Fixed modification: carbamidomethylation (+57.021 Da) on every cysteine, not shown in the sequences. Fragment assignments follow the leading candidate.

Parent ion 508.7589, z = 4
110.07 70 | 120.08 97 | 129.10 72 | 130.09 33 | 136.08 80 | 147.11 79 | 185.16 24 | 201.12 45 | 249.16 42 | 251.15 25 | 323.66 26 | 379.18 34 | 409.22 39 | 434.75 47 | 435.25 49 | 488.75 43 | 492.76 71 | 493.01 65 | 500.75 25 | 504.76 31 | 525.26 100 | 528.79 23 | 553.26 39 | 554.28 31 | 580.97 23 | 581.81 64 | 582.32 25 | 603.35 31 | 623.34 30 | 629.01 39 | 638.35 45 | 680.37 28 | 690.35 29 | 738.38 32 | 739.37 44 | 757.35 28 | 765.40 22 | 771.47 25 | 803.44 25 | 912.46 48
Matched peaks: 110.07 (imm(H)), 120.08 (imm(F)), 129.10 (y1-H2O+), 130.09 (y1-NH3+), 147.11 (y1+), 379.18 (b6++), 525.26 (y8++), 581.81 (y9++), 629.01 (y15+++), 638.35 (y10++), 757.35 (b6+), 765.40 (y6+), 912.46 (y7+)
First choice: M(ox)PRNNQLLHFAFREDK (fairly high, 90%)
Elemental formula: C89H138N28O25S
Calculated mass: 2031.0109 Da
Error: -2.1 ppm
Bonds covered: 7 of 15
Species: Homo sapiens
Neutral mass: 2031.006 Da
Order taken from the database: P2-Q6, A11-D15

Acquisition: In terms of species, the sample is from Homo sapiens. Enzyme used for proteolysis: trypsin. Peptide fragmentation: HCD.